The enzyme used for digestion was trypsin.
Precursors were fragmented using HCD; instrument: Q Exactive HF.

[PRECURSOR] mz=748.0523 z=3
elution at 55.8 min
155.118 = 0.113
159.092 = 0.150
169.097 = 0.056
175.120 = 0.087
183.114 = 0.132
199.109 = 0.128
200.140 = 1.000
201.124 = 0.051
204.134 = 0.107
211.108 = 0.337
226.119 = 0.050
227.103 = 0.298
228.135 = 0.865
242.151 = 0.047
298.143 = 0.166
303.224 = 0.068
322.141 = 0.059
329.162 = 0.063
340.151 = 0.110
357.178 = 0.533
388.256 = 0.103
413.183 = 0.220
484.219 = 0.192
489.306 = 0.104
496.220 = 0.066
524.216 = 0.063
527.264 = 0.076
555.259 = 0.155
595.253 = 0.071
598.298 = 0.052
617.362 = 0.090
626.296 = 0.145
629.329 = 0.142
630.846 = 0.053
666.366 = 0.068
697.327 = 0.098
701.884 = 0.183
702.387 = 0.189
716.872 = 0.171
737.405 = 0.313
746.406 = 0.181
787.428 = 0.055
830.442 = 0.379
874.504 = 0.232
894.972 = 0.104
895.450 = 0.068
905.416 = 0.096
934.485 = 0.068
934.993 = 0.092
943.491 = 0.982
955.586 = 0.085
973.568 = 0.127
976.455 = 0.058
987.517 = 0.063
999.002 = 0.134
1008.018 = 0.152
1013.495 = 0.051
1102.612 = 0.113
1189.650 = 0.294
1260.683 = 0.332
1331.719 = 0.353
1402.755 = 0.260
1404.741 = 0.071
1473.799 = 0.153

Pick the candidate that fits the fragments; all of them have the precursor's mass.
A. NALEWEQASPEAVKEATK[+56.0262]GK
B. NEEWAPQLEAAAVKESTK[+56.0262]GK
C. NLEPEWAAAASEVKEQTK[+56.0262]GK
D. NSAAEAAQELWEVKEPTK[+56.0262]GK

It is C, NLEPEWAAAASEVKEQTK[+56.0262]GK.

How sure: high, 90%
Explained peaks: 159.092 [imm W] | 199.109 [int. EP-CO] | 200.140 [a2] | 204.134 [y2] | 211.108 [b2-NH3] | 227.103 [int. EP] | 228.135 [b2] | 242.151 [int. K[+56.0262]G] | 329.162 [int. WAA] | 340.151 [b3-NH3] | 357.178 [b3] | 388.256 [y3] | 413.183 [int. PEW] | 484.219 [int. PEWA] | 489.306 [y4] | 555.259 [int. PEWAA] | 617.362 [y5] | 626.296 [int. PEWAAA] | 629.329 [y17^3] | 630.846 [y11^2] | 666.366 [y12^2] | 701.884 [y13^2] | 702.387 [y13^2 M+1] | 737.405 [y14^2] | 746.406 [y6] | 830.442 [y15^2] | 874.504 [y7] | 894.972 [y16^2] | 934.485 [y17-H2O^2] | 934.993 [y17-H2O^2 M+1] | 943.491 [y17^2] | 973.568 [y8] | 999.002 [y18-H2O^2] | 1008.018 [y18^2] | 1102.612 [y9] | 1189.650 [y10] | 1260.683 [y11] | 1331.719 [y12] | 1402.755 [y13] | 1473.799 [y14]